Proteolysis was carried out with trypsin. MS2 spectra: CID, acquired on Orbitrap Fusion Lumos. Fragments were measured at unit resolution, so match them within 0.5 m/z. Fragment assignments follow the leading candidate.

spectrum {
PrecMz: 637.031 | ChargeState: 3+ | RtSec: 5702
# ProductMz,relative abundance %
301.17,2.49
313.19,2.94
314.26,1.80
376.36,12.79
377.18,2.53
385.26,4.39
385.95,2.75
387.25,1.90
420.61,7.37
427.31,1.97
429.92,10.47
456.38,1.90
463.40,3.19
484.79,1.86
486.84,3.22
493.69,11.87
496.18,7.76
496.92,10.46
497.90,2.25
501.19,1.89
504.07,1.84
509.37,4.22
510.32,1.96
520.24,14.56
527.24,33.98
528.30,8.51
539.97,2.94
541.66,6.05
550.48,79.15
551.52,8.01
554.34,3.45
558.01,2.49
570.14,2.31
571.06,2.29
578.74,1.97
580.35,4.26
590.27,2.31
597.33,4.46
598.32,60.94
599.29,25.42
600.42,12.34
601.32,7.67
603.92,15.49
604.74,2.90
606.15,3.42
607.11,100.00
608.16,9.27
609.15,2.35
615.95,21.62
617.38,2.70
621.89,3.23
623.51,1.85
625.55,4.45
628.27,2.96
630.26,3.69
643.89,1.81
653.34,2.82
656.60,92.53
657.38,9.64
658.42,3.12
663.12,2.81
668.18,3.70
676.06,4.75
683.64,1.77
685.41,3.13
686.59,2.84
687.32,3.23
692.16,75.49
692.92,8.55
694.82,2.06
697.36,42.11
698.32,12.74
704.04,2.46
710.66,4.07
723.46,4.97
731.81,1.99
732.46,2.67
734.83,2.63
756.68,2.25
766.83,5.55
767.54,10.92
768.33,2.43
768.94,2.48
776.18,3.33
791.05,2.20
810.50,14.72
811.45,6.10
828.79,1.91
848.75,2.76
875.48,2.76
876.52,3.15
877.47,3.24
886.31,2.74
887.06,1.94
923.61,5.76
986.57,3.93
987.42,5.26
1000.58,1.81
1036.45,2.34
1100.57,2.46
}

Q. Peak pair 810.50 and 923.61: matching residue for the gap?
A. Observed difference: 113.11. Matching residue: leucine or isoleucine (L/I). Residue mass: 113.08.

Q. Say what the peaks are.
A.
m/z 376.36: y1
m/z 377.18: y1 13C
m/z 429.92: b7++
m/z 493.69: b8++
m/z 527.24: y2
m/z 550.48: b9++
m/z 598.32: y3
m/z 607.11: b10++
m/z 656.60: b11++
m/z 692.16: b12++
m/z 697.36: y4
m/z 698.32: y4 13C
m/z 767.54: b13++ or y13-H2O++
m/z 810.50: y5
m/z 811.45: y5 13C
m/z 923.61: y6
m/z 986.57: b8

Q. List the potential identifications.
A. (+229.16)-QVAASTAQLLVAC(+47.98)K(+229.16), probability 0.90

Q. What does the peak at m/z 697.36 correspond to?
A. That's y4 at m/z 697.36, in other words the last 4 residues (VACK), charge 1+.

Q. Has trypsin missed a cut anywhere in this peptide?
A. None.

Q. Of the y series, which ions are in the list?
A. y1, y2, y3, y4, y5 and y6.

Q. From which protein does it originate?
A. Talin-1 (TLN1, Q9Y490), residues 2430 to 2443; it is shared, with other genes numbering 1.